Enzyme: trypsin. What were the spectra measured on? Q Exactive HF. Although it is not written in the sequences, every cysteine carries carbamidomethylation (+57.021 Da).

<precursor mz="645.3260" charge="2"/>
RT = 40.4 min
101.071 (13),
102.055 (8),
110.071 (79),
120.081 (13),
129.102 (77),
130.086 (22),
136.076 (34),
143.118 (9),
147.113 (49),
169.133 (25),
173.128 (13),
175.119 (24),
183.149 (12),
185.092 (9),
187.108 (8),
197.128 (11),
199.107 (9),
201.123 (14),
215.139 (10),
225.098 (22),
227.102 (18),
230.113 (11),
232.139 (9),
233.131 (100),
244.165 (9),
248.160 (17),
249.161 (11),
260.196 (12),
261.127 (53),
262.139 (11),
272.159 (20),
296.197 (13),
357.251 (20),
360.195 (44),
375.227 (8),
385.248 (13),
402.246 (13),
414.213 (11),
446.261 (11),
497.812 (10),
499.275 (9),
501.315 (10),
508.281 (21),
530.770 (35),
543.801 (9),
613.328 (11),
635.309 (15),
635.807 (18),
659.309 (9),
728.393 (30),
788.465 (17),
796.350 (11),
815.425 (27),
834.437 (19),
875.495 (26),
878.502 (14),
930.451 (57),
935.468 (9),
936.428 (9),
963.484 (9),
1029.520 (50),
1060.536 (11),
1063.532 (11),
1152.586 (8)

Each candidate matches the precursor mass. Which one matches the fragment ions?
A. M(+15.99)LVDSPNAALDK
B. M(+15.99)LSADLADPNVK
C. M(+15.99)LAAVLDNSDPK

Result: A, M(+15.99)LVDSPNAALDK. Number of matched b and y ions: 11 for A, 3 for B and 4 for C.

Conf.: 0.99
Matched peaks: 129.10 is y1-H2O+; 130.09 is y1-NH3+; 147.11 is y1+; 197.13 is b2-CH4SO+; 233.13 is a2+; 261.13 is b2+; 262.14 is y2+; 296.20 is b3-CH4SO+; 360.20 is b3+; 375.23 is y3+; 446.26 is y4+; 613.33 is y6-H2O+; 659.31 is b6+; 728.39 is y7+; 815.43 is y8+; 930.45 is y9+; 1029.52 is y10+